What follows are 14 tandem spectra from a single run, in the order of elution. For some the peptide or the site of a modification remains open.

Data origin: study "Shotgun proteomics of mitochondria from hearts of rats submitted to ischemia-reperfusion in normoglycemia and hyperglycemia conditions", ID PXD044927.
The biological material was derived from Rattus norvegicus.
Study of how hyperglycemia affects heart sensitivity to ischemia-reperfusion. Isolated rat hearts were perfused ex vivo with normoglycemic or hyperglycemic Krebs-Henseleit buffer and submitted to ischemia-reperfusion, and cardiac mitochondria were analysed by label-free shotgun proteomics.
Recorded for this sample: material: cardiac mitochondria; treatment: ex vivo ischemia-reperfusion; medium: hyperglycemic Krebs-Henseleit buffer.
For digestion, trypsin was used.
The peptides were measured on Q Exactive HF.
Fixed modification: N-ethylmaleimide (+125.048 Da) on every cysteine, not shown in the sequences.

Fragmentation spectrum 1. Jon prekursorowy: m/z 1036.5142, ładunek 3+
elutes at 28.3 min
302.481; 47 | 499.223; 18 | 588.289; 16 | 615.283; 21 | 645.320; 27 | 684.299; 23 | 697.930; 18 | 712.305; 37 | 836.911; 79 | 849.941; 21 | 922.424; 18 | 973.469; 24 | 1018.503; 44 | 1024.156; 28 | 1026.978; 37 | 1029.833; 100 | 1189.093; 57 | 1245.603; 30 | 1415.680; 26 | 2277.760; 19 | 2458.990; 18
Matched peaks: 1245.603 is y12; 836.911 is y16²⁺; 1026.978 is y19²⁺; 615.283 is b5; 712.305 is b6-NH3; 922.424 is b8-NH3; 1415.680 is b12-NH3; 1029.833 is p-NH3³⁺
Best candidate: QTFTHNPLLQHDPSRSPNTPNSSTNSVK with an M+3 precursor
Confidence: about even, 50%
Other contenders: QTFTHNPLLQ[Deamidated]HDPSRSPNTPNSSTNSVK with an M+2 precursor, less likely, 5%; something else, about even, 45%
A deamidated peptide is hard to tell from a heavier isotope of the unmodified one.

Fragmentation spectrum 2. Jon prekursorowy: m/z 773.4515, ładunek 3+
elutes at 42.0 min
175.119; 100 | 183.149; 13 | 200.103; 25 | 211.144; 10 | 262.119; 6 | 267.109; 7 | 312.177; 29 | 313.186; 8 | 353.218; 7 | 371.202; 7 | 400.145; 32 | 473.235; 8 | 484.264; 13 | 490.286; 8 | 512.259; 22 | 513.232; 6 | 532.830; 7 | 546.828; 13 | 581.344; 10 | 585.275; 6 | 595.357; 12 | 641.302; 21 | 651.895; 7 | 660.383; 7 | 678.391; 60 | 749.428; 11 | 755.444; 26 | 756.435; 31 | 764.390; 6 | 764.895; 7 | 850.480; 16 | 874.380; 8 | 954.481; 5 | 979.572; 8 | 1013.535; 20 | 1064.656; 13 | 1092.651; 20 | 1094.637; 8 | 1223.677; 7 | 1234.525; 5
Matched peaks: 371.202 is y3; 581.344 is y5; 678.391 is y6; 749.428 is y7; 850.480 is y8; 1013.535 is y9; 1223.677 is y11; 979.572 is b8; 490.286 is b8²⁺; 1092.651 is b9; 546.828 is b9²⁺; 595.357 is b10²⁺; 651.895 is b11²⁺; 660.383 is y6-H2O; 353.218 is b3-NH3; 1064.656 is a9
Best candidate: KQLVRPEQLPIYTAPPLHSK with an M+3 precursor
Confidence: highly likely, 90%
Other contenders: none
Modifications: none | Calculated monoisotopic mass: 2314.3161 Da | Backbone bonds with an ion: 9 of 19

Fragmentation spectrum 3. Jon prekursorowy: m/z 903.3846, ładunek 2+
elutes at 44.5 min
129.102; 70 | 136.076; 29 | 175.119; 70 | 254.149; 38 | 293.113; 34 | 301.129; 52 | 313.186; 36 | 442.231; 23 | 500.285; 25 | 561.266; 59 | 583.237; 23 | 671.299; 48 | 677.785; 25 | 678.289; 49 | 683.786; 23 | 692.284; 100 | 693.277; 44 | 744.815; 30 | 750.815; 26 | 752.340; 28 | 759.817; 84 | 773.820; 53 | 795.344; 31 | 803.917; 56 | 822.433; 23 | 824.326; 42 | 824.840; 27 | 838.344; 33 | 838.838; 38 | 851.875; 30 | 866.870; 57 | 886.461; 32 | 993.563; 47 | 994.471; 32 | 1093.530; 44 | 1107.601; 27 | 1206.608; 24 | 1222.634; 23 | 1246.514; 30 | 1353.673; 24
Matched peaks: 561.266 is y4; 671.299 is b7; 1246.514 is y10-H2O; 136.076 is imm Y
Best candidate: GGDPSKEPEPVVHYEI and an iron(III) ion in place of three protons (+52.911 Da), position not fixed by the fragments
Confidence: about even, 40%
Other contenders: something else, about even, 60%

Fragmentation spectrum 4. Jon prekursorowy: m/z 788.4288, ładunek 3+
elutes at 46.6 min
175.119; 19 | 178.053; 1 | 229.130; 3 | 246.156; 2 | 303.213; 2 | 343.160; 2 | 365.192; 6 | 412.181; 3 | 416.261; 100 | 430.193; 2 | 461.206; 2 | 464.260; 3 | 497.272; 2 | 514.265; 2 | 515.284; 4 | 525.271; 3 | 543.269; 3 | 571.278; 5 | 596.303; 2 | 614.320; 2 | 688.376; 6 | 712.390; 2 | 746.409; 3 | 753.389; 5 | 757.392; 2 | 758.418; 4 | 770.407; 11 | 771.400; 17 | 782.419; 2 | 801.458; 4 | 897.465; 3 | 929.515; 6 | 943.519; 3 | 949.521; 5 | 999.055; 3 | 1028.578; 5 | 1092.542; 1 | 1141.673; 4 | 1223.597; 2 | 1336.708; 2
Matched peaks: 175.119 is y1; 303.213 is y2; 688.376 is y6; 801.458 is y7; 929.515 is y8; 1028.578 is y9; 1141.673 is y10; 949.521 is y16²⁺; 999.055 is y17²⁺; 365.192 is b3; 464.260 is b4; 1092.542 is b9; 614.320 is y5-NH3
Best candidate: LNHVLEEEQKLVQLGQAEKR with an M+2 precursor
Confidence: highly likely, 90%
Other contenders: none
Modifications: none | Calculated monoisotopic mass: 2360.2812 Da | Backbone bonds with an ion: 10 of 19

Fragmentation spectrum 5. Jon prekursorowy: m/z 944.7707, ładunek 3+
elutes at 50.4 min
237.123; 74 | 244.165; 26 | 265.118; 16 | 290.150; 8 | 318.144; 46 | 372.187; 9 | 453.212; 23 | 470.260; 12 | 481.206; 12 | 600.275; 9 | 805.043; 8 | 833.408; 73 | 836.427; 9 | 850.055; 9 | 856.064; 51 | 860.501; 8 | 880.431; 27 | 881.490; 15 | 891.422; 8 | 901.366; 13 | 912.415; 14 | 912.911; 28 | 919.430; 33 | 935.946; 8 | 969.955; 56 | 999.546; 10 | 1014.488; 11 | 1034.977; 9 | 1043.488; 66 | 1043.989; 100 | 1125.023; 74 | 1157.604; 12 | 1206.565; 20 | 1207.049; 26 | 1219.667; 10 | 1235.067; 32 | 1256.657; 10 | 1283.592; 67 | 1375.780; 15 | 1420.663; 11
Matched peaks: 1014.488 is y9; 833.408 is y15²⁺; 919.430 is y17²⁺; 969.955 is y18²⁺; 1043.488 is y19²⁺; 1125.023 is y20²⁺; 1206.565 is y21²⁺; 1235.067 is y22²⁺; 1283.592 is y23²⁺; 856.064 is y23³⁺; 265.118 is b2; 1034.977 is y19-NH3²⁺; 237.123 is a2; 318.144 is int YPG; 481.206 is int YPGY; 1043.989 is y19²⁺ iso1
Best candidate: TYPGYYFTGDGAHRTEGGYYQITGR with an M+2 precursor
Confidence: highly likely, 90%
Other contenders: none
Modifications: none | Calculated monoisotopic mass: 2829.2783 Da | Backbone bonds with an ion: 9 of 24

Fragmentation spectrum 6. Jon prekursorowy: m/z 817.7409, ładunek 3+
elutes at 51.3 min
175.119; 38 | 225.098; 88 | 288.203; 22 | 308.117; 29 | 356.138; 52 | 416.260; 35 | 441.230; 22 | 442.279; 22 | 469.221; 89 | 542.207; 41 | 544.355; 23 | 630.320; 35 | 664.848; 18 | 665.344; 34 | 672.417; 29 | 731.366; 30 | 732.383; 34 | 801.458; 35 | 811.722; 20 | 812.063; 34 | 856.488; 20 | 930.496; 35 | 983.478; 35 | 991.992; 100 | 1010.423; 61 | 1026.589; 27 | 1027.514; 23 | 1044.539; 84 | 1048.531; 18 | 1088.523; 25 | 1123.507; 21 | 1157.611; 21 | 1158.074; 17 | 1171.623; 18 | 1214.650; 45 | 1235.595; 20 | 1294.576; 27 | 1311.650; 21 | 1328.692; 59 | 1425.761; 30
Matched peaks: 175.119 is y1; 288.203 is y2; 416.260 is y3; 544.355 is y4; 672.417 is y5; 801.458 is y6; 930.496 is y7; 1044.539 is y8; 1214.650 is y10; 1328.692 is y11; 664.848 is y11²⁺; 991.992 is y17²⁺; 1048.531 is y18²⁺; 225.098 is b2; 356.138 is b3; 469.221 is b4; 665.344 is b6; 1010.423 is b9; 1123.507 is b10; 1294.576 is b12; 1027.514 is y8-NH3; 1311.650 is y11-NH3; 983.478 is y17-NH3²⁺; 441.230 is a4; 811.722 is p-H2O³⁺; 812.063 is p-NH3³⁺; 542.207 is int PVDDD
Best candidate: HSMLPVDDDINGLNEEQKQLR
Confidence: almost certain, 99%
Other contenders: none
Modifications: none | Calculated monoisotopic mass: 2450.1860 Da | Backbone bonds with an ion: 16 of 20

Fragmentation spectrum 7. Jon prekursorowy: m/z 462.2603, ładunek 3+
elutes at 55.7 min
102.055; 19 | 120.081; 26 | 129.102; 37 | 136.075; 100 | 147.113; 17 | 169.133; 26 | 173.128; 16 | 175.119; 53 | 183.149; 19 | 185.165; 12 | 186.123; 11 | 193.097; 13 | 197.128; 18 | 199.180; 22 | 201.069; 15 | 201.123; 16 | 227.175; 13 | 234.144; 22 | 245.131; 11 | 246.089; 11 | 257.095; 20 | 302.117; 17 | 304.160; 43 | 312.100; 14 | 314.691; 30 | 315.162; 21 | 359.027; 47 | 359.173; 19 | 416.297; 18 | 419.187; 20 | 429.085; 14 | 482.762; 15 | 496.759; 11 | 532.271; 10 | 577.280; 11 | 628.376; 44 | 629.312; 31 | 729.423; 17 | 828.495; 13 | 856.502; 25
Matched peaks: 175.119 is y1; 416.297 is y3; 628.376 is y5; 314.691 is y5²⁺; 729.423 is y6; 828.495 is y7; 312.100 is b2-H2O; 201.069 is a1; 302.117 is a2
Best candidate: CTLLVTPDLKR with an M+1 precursor
Confidence: almost certain, 99%
Other contenders: none
Modifications: only the fixed ones | Calculated monoisotopic mass: 1382.7592 Da | Backbone bonds with an ion: 5 of 10

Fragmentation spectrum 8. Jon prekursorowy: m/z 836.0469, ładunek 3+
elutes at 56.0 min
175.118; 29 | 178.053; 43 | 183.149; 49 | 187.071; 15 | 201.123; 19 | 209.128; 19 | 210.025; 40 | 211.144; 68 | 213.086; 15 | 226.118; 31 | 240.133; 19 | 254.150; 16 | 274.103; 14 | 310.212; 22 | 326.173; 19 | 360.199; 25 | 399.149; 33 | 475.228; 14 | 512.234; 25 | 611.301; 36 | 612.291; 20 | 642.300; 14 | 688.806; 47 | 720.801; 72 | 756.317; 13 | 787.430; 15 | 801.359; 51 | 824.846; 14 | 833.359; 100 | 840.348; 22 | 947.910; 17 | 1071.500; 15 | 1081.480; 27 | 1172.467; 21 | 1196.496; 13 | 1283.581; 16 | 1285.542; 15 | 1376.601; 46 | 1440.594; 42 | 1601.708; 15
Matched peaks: 175.118 is y1; 360.199 is y3; 475.228 is y4; 840.348 is y6; 1081.480 is y8; 1196.496 is y9; 1440.594 is y11; 720.801 is y11²⁺; 756.317 is y12²⁺; 833.359 is y14²⁺; 947.910 is y17²⁺; 187.071 is b2; 399.149 is b4; 512.234 is b5; 611.301 is b6; 1376.601 is y11-CH4SO; 688.806 is y11-CH4SO²⁺; 1601.708 is y14-CH4SO; 801.359 is y14-CH4SO²⁺; 824.846 is y14-NH3²⁺; 274.103 is a3; 183.149 is int PL-CO; 201.123 is int VT; 211.144 is int PL; 213.086 is int DP; 226.118 is int GAP; 310.212 is int PLV; 326.173 is int DPL
Best candidate: DADPLVTGAPGAPM[Oxidation]DLQCHDANR with an M+1 precursor
Confidence: almost certain, 98%
Other contenders: none
Modifications: oxidation on M14 | Calculated monoisotopic mass: 2504.1060 Da | Backbone bonds with an ion: 13 of 22

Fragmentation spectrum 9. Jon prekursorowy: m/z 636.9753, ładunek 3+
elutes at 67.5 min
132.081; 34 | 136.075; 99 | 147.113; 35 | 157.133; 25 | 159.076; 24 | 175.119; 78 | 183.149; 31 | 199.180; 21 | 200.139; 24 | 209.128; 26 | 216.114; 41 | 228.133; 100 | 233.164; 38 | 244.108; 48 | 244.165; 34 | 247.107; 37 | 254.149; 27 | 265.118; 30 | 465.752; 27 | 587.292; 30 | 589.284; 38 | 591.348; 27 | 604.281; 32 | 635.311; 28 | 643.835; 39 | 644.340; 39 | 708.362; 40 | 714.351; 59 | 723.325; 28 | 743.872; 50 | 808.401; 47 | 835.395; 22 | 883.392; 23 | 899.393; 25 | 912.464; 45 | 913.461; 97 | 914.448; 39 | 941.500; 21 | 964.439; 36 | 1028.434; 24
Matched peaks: 175.119 is y1; 209.128 is y3²⁺; 465.752 is y7²⁺; 587.292 is y9²⁺; 643.835 is y10²⁺; 708.362 is y11²⁺; 743.872 is y12²⁺; 808.401 is y13²⁺; 913.461 is y7-NH3; 265.118 is a2; 136.075 is imm Y; 644.340 is y10²⁺ iso1
Best candidate: EYEAEIQDLRDELER with an M+1 precursor
Confidence: almost certain, 99%
Other contenders: none
Modifications: none | Calculated monoisotopic mass: 1906.8908 Da | Backbone bonds with an ion: 8 of 14

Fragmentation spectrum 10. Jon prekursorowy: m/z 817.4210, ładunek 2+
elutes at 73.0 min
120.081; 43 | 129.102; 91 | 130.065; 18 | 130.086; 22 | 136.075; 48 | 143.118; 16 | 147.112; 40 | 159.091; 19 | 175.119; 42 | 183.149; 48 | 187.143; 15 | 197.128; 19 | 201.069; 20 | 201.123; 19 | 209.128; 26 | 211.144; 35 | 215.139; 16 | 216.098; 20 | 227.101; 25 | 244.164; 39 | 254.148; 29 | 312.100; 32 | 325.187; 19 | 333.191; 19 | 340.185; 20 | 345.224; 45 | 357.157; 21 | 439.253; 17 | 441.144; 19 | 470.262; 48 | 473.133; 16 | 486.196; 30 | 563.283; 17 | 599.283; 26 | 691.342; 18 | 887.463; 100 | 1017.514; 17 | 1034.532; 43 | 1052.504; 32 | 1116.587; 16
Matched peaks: 147.112 is y1; 563.283 is y5; 691.342 is y6; 887.463 is y8; 1034.532 is y9; 357.157 is b2; 486.196 is b3; 599.283 is b4; 129.102 is y1-H2O; 130.086 is y1-NH3; 201.069 is a1; 325.187 is int PVQ; 120.081 is imm F
Best candidate: CKELFPVQMEGVK with an M+1 precursor
Confidence: highly likely, 90%
Other contenders: none
Modifications: only the fixed ones | Calculated monoisotopic mass: 1631.8051 Da | Backbone bonds with an ion: 7 of 12

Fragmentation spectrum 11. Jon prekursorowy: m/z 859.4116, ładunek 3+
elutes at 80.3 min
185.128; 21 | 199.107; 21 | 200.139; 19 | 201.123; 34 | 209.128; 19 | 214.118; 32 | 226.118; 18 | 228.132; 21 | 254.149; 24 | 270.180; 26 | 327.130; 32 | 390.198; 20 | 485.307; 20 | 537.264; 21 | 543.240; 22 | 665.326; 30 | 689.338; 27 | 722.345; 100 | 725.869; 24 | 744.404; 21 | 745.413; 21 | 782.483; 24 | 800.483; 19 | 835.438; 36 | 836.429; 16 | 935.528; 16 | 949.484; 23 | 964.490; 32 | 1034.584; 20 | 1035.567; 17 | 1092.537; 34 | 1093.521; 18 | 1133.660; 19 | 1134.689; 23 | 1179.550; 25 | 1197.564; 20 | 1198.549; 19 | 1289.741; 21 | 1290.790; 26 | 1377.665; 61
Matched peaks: 390.198 is y4; 537.264 is y5; 665.326 is y7; 722.345 is y8; 835.438 is y9; 964.490 is y10; 1092.537 is y12; 1179.550 is y13; 1377.665 is y15; 689.338 is y15²⁺; 1197.564 is b11; 270.180 is int GIV; 543.240 is int PTSGAE
Best candidate: GSDCGIVNVNIPTSGAEIGGAFGGEK with an M+2 precursor
Confidence: highly likely, 85%
Other contenders: something else, less likely, 15%
Modifications: only the fixed ones | Calculated monoisotopic mass: 2573.2068 Da | Backbone bonds with an ion: 9 of 25

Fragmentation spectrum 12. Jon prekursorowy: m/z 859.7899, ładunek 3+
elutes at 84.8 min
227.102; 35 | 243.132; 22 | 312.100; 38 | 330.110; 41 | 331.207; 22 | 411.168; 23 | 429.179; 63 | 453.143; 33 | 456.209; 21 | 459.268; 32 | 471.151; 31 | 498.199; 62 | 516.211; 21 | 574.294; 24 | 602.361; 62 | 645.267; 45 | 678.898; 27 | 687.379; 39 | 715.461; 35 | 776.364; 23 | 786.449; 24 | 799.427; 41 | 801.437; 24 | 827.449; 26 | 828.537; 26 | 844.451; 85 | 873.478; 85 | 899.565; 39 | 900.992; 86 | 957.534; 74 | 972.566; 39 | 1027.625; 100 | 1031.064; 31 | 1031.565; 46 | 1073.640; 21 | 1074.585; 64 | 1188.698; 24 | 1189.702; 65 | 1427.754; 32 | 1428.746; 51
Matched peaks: 331.207 is y3; 602.361 is y6; 899.565 is y9; 1027.625 is y11; 678.898 is y15²⁺; 844.451 is y18²⁺; 900.992 is y19²⁺; 957.534 is y20²⁺; 1031.064 is y21²⁺; 1074.585 is y22²⁺; 330.110 is b2; 429.179 is b3; 516.211 is b4; 776.364 is b6; 312.100 is b2-H2O; 411.168 is b3-H2O; 498.199 is b4-H2O; 645.267 is b5-H2O; 1031.565 is y21²⁺ iso1
Best candidate: CTVSFLLSEDGSGKGAALITAVGVR with an M+1 precursor
Confidence: almost certain, 99%
Other contenders: none
Modifications: only the fixed ones | Calculated monoisotopic mass: 2575.3316 Da | Backbone bonds with an ion: 11 of 24

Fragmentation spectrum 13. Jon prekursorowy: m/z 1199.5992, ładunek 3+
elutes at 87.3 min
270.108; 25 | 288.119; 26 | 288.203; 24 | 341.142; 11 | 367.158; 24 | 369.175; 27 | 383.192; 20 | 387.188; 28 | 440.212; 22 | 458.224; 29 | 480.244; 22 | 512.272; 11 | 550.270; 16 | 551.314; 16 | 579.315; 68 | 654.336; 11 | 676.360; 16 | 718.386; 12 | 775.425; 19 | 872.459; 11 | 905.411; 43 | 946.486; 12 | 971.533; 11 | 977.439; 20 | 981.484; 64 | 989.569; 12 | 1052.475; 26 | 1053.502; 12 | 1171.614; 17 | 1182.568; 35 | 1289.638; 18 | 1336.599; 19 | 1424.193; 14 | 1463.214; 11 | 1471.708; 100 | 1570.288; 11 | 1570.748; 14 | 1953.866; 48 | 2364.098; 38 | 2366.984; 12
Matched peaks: 550.270 is y5; 905.411 is y8; 1052.475 is y9; 1336.599 is y11; 1953.866 is y16; 977.439 is y16²⁺; 2364.098 is y20; 1182.568 is y20²⁺; 1471.708 is y26²⁺; 288.119 is b3; 387.188 is b4; 458.224 is b5; 654.336 is b7; 1463.214 is y26-NH3²⁺; 270.108 is b3-H2O; 369.175 is b4-H2O; 440.212 is b5-H2O; 367.158 is int PPGD; 383.192 is int PGDL; 480.244 is int PPGDL; 579.315 is int PPGDLV
Best candidate: ADTVAPVPPGDLVPISIPEVYEHFFPEEGFGNR with an M+1 precursor
Confidence: highly likely, 90%
Other contenders: none
Modifications: none | Calculated monoisotopic mass: 3594.7671 Da | Backbone bonds with an ion: 10 of 32

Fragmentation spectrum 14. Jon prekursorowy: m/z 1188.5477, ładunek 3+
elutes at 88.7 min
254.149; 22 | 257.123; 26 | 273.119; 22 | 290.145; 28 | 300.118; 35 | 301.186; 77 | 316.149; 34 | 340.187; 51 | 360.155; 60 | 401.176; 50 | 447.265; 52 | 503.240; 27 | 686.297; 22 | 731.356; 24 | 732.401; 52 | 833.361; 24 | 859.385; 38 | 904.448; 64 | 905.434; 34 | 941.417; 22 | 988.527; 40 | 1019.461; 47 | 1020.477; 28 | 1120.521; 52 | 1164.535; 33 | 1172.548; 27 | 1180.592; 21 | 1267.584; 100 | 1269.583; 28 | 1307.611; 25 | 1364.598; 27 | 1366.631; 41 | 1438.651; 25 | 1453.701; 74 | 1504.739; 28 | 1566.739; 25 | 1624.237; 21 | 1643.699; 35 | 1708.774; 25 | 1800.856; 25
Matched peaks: 447.265 is y4; 732.401 is y7; 904.448 is y9; 1019.461 is y10; 1120.521 is y11; 1267.584 is y12; 1453.701 is y14; 1800.856 is y17; 1307.611 is y24²⁺; 1438.651 is y26²⁺; 316.149 is b3; 686.297 is b7; 833.361 is b8; 300.118 is int DPS
Best candidate: SLDPSDAFN[Deamidated]GVDCNSLSFLSVFTDGDLGDSGKR with an M+2 precursor
Confidence: about even, 50%
Other contenders: SLDPSDAFNGVDCNSLSFLSVFTDGDLGDSGKR with an M+3 precursor, less likely, 30%; SLDPSDAFNGVDCN[Deamidated]SLSFLSVFTDGDLGDSGKR with an M+2 precursor, less likely, 10%
A deamidated peptide is hard to tell from a heavier isotope of the unmodified one.